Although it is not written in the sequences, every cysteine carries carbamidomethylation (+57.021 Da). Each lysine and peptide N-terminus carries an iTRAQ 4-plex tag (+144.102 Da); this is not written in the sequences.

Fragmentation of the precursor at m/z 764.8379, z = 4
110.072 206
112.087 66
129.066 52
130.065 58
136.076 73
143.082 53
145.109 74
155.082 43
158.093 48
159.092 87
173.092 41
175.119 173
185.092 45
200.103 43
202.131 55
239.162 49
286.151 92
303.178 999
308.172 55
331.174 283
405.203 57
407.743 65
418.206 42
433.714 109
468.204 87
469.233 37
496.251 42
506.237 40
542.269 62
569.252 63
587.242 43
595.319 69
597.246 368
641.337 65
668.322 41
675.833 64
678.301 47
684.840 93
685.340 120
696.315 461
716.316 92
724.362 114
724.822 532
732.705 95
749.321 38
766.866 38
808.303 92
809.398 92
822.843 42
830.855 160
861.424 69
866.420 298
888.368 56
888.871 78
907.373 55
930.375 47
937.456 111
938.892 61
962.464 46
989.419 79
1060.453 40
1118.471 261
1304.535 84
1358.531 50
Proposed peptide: YCEVLGAAATTDYNNNHEGREEDQR (fairly high, 90%)
Mods: only the fixed ones; Chemical formula: C122[13C]3H190N39[15N]O48S; Precursor error: -7.3 ppm; Bonds covered: 15 of 24; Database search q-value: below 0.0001; Protein's organism: Mus musculus; Neutral mass: 3055.322 Da
Peak labels: 110.072 Imm-H; 112.087 Imm-R-17; 129.066 int(GA); 136.076 Imm-Y; 143.082 int(AA); 145.109 intact tag; 155.082 int(AT-18); 158.093 y_1-17; 173.092 int(AT); 175.119 y_1; 200.103 int(GAA); 286.151 y_2-17; 303.178 y_2; 308.172 b_1; 418.206 y_3; 468.204 b_2; 569.252 a_3; 597.246 b_3; 668.322 a_4; 678.301 b_4-18; 696.315 b_4; 749.321 y_12^2; 809.398 b_5; 830.855 y_13^2; 866.420 b_6; 888.368 y_14^2; 888.871 y_14^2+i; 930.375 y_15-17^2; 937.456 b_7; 938.892 y_15^2; 989.419 y_16^2; 1060.453 y_18^2

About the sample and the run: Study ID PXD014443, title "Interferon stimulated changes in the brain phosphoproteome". The sample was taken from Mus musculus. Cleaved with trypsin. Instrument for these spectra: Q Exactive.